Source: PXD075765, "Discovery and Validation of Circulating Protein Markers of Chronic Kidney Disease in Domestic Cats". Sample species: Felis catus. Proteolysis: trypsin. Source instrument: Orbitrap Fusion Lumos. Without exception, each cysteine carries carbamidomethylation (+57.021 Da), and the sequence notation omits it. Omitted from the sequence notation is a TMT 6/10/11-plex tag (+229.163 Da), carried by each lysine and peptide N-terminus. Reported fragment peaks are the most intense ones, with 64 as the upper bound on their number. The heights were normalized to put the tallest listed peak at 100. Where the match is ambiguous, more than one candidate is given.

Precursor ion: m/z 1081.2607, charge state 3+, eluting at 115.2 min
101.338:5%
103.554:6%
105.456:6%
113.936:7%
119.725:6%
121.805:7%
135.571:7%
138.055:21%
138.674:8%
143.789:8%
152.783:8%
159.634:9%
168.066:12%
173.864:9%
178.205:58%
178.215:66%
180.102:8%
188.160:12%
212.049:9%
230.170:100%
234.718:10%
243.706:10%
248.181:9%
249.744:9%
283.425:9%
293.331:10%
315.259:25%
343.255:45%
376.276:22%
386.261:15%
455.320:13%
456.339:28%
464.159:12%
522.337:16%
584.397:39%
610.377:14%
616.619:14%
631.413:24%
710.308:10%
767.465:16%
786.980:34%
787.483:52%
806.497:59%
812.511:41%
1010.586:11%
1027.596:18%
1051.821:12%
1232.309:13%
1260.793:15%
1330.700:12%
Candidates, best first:
1. LLQLDSQPEGDEDPNTPKPVSFK, probable, 90%
Calculated mass: 3240.7487 Da | Precursor error: +3.6 ppm | Share of listed intensity explained: 50% | Cleavages seen: 9 of 22 | Source protein: Cathelicidin (CAMP, F1C962) | Protein positions: 57-79 | Species: Felis catus | Residues the ladder does not order: L4-D5, S6-Q7, P8-D13, P14-K18, P19-V20, S21-F22
Peak annotations: cleaved tag at 230.17; y5 at 806.50; y10²⁺ M+1 at 787.48; b1 at 343.26; b5 at 812.51; b3 at 584.40; y10²⁺ at 786.98; b2 at 456.34; a1 at 315.26; y1 at 376.28; b7 at 1027.60; internal PNTPK at 767.47; y3 at 610.38